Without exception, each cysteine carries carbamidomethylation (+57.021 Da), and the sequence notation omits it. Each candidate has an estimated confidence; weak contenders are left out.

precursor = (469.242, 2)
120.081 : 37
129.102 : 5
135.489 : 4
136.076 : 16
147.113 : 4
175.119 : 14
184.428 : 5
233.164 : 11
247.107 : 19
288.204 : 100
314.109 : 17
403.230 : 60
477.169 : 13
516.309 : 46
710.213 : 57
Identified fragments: 175.119 is y1 | 288.204 is y2 | 403.230 is y3 | 516.309 is y4 | 247.107 is a2 | 120.081 is imm(F) | 136.076 is imm(Y)
Proposed sequence: [Gln->pyro-Glu]-QYFIDLR [98%]
PTMs: cyclisation to pyroglutamate on the N-terminus | Bonds covered: 4 of 6 | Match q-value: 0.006 | Protein match: Uncharacterized protein (CHLRE_06g251150v5, A8HYP8) | Protein's organism: Chlamydomonas reinhardtii | Residues the ladder does not order: Q1-F3

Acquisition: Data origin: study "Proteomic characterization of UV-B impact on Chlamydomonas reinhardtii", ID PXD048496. Sample: Chlamydomonas reinhardtii. Proteolysis: trypsin. The instrument was Q Exactive HF.